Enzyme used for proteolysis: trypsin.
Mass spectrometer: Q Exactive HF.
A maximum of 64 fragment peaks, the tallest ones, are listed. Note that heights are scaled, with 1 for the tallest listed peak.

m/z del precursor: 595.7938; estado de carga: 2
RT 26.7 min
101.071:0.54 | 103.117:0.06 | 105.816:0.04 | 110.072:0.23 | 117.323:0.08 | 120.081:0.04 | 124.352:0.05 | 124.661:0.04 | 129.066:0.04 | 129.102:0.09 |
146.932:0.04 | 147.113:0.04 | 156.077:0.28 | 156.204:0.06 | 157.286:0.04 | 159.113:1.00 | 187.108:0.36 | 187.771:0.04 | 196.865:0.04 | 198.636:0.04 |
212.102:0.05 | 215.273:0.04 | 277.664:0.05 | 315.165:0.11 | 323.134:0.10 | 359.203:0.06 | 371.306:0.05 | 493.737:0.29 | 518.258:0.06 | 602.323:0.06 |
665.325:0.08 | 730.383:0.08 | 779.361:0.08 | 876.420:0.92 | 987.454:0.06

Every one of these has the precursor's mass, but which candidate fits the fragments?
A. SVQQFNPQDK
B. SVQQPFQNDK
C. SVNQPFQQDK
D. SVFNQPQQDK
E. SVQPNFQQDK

Pick E, SVQPNFQQDK. Matches among the b and y ions: 4 for A, 4 for B, 4 for C, 3 for D and 7 for E.

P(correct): 99%
What each peak is: 101.071 = imm Q | 120.081 = imm F | 129.102 = y1-18 | 147.113 = y1 | 159.113 = a2 | 187.108 = b2 | 212.102 = internal PN | 315.165 = b3 | 493.737 = y8-18(2+) | 518.258 = y4 | 665.325 = y5 | 779.361 = y6 | 876.420 = y7 | 987.454 = y8-17